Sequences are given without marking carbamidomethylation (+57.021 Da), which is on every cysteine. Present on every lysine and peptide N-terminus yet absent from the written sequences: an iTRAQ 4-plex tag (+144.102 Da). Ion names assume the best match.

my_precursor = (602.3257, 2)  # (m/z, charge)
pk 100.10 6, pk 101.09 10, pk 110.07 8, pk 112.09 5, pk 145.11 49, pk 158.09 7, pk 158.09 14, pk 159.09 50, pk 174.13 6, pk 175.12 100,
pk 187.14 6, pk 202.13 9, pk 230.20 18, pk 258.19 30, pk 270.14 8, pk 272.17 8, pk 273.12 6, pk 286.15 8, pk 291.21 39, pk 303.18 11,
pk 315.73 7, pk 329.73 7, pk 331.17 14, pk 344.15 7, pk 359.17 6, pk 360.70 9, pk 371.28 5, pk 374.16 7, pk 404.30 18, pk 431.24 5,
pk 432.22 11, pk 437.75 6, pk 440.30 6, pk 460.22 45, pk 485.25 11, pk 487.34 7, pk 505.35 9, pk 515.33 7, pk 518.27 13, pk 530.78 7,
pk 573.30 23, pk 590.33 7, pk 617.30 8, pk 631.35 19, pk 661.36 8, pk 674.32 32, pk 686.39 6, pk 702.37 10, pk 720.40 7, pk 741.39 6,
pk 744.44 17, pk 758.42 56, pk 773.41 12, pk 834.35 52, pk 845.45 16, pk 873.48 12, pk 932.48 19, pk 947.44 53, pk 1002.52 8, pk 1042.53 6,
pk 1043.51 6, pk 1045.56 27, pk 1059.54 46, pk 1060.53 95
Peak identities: imm. R-NH3 = 112.09, whole tag = 145.11, y_1-NH3 = 158.09, a_1 = 174.13, y_1 = 175.12, b_1 = 202.13, y_2-NH3 = 286.15, y_2 = 303.18, b_2 = 331.17, y_4 = 431.24, a_3 = 432.22, b_3 = 460.22, y_5 = 518.27, b_4 = 573.30, y_6 = 631.35, b_5 = 686.39, y_7 = 744.44, b_6 = 773.41, y_8 = 873.48, y_9 = 1002.52
Best hit: GEEILSGAQR
Confidence: firm, 99%
Molecular formula: C47[13C]3H86N15[15N]O18
Monoisotopic mass: 1202.6377 Da
Mass error: -0.7 ppm
Matched intensity: 33%
Bond coverage: 8 of 9
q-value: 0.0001
Neutral mass: 1202.637 Da

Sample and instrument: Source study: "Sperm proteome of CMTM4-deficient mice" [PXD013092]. The sample is from Mus musculus. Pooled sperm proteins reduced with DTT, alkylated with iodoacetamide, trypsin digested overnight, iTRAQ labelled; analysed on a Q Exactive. Sample conditions: material: sperm; itraq mix: Cmtm4 knockout and wild type. Enzymatic digestion was performed using trypsin. Data acquired on Q Exactive.